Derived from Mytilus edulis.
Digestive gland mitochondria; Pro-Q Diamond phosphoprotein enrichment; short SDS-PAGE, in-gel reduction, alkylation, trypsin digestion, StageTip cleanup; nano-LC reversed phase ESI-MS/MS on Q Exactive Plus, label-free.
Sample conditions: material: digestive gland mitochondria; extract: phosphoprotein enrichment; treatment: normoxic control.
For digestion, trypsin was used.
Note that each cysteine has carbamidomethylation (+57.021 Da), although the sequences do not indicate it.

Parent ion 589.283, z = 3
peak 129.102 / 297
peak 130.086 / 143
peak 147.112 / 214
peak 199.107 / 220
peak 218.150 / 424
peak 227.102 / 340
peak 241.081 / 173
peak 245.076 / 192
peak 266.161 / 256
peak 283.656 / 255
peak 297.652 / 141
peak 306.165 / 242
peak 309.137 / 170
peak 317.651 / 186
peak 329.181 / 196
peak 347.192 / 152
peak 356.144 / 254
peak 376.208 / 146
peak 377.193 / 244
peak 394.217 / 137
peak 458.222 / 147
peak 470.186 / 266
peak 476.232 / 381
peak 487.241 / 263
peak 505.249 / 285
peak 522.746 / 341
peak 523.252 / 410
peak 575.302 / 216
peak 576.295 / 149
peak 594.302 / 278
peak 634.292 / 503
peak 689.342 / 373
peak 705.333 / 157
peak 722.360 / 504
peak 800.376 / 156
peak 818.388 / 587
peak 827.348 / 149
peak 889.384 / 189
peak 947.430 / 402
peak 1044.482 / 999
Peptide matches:
1) HKQEAQPEENVEEAK (firm)
Matched intensity: 79%
Bonds covered: 12 of 14
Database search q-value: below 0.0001
Protein match: Glucosidase II subunit alpha (MEDL_10364, A0A8S3QER1)
Species: Mytilus edulis
Neutral mass: 1764.827 Da
Order not shown by the fragments: H1-K2, E4-A5
Peak annotations:
peak 129.102 / 297 y1-H2O
peak 130.086 / 143 y1-NH3
peak 147.112 / 214 y1
peak 199.107 / 220 int PE-CO
peak 218.150 / 424 y2
peak 227.102 / 340 int PE
peak 241.081 / 173 ?
peak 245.076 / 192 ?
peak 266.161 / 256 b2
peak 283.656 / 255 ?
peak 297.652 / 141 b5 2+
peak 306.165 / 242 ?
peak 309.137 / 170 ?
peak 317.651 / 186 ?
peak 329.181 / 196 y3-H2O
peak 347.192 / 152 y3
peak 356.144 / 254 int PEE
peak 376.208 / 146 b3-H2O
peak 377.193 / 244 b3-NH3
peak 394.217 / 137 b3
peak 458.222 / 147 y4-H2O
peak 470.186 / 266 int PEEN
peak 476.232 / 381 y4
peak 487.241 / 263 ?
peak 505.249 / 285 b4-H2O
peak 522.746 / 341 y9 2+
peak 523.252 / 410 y9 2+ 13C
peak 575.302 / 216 y5
peak 576.295 / 149 b5-H2O
peak 594.302 / 278 b5
peak 634.292 / 503 ?
peak 689.342 / 373 y6
peak 705.333 / 157 b6-NH3
peak 722.360 / 504 b6
peak 800.376 / 156 y7-H2O
peak 818.388 / 587 y7
peak 827.348 / 149 ?
peak 889.384 / 189 ?
peak 947.430 / 402 y8
peak 1044.482 / 999 y9